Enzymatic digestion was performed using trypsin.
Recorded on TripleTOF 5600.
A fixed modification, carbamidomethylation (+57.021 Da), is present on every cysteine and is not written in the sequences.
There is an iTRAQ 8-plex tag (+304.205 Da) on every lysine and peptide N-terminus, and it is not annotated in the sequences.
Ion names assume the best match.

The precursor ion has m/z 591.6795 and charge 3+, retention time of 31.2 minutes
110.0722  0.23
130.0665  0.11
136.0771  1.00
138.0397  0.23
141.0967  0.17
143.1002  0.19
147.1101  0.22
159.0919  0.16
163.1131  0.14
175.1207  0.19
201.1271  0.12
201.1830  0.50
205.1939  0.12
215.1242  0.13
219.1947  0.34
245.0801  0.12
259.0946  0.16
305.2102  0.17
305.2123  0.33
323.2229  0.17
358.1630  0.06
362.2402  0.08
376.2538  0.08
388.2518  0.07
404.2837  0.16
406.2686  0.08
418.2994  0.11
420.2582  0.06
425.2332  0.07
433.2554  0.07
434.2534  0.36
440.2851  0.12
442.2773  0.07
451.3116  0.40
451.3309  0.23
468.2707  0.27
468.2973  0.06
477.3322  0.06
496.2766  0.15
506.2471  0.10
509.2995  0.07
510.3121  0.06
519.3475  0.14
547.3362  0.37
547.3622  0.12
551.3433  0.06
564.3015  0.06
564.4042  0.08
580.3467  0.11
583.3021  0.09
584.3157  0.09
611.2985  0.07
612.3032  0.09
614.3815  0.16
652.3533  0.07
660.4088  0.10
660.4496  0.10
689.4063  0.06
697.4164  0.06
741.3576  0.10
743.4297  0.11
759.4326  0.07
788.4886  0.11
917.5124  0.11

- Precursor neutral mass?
  1772.017 Da, obtained as 3 × (m/z − 1.00728).

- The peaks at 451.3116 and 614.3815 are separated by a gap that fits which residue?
  Observed 163.0699, residue mass 163.0633, matched to tyrosine (Y).

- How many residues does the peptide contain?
  9 amino acid residues.

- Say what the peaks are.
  {"136.0771": "immonium Y", "451.3116": "y1", "547.3362": "b2", "434.2534": "b1", "305.2123": "whole tag", "614.3815": "y2", "519.3475": "a2", "788.4886": "b4", "743.4297": "y3", "917.5124": "b5"}

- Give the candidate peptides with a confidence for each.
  {"EIIQELEYK": 0.99}